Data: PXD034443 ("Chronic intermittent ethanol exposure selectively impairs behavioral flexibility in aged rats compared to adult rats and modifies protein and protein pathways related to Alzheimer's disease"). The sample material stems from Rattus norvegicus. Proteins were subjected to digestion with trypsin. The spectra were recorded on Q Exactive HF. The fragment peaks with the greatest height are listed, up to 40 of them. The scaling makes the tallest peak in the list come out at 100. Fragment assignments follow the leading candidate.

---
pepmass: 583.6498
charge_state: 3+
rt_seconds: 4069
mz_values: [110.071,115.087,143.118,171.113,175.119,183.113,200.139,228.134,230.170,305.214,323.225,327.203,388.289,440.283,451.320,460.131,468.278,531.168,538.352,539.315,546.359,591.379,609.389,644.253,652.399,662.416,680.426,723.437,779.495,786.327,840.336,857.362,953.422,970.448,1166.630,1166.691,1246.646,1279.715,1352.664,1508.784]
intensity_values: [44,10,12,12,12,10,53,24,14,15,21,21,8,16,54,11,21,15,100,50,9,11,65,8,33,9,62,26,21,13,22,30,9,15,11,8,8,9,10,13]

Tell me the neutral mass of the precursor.
First m/z − 1.00728, then × 3: 1747.928 Da.

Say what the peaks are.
{"y1+": 451.320, "y2+": 538.352, "y3+": 609.389, "y4+": 680.426, "y5+": 779.495, "b2+": 228.134, "b3+": 327.203, "b7+": 786.327, "b8+": 857.362, "b9+": 970.448, "y3-H2O+": 591.379, "y4-H2O+": 662.416, "b8-NH3+": 840.336, "b9-NH3+": 953.422, "a2+": 200.139, "internal VA-CO": 143.118, "internal VA": 171.113, "internal NDDD": 460.131, "intact tag": 305.214}

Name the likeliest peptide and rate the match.
#1 NLVNDDDAIVAASK[+304.2071]: 0.99

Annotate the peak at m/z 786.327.
m/z 786.327, ion b7+, the first 7 residues (NLVNDDD), charge 1+.

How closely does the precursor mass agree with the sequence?
The mass error is -0.1 ppm, as the calculated m/z is 583.6498.